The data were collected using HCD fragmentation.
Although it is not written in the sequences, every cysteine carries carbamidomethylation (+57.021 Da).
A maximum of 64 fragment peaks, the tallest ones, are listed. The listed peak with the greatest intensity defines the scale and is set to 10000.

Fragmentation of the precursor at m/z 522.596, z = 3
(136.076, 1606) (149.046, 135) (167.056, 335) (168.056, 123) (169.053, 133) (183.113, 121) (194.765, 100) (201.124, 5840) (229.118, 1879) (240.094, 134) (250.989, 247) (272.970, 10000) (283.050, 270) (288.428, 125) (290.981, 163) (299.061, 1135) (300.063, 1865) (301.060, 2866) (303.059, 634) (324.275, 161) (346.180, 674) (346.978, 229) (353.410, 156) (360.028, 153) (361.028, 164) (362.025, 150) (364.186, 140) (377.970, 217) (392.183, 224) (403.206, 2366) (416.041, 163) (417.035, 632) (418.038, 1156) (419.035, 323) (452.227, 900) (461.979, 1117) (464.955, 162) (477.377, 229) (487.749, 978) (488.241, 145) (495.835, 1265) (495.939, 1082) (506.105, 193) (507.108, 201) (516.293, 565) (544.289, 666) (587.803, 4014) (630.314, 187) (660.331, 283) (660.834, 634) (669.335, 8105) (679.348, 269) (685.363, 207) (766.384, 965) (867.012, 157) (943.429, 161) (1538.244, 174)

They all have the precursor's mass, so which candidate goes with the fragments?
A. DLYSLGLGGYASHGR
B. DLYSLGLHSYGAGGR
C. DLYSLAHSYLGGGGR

DLYSLAHSYLGGGGR, option C.

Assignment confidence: firm
Fragment matches: y4 = 346.180 | y5 = 403.206 | y6 = 516.293 | y7 = 679.348 | y8 = 766.384 | y9++ = 452.227 | y10++ = 487.749 | y11++ = 544.289 | y12++ = 587.803 | y13++ = 669.335 | b2 = 229.118 | b3 = 392.183 | y13-H2O++ = 660.331 | b12-H2O++ = 630.314 | a2 = 201.124 | a3 = 364.186 | imm. Y = 136.076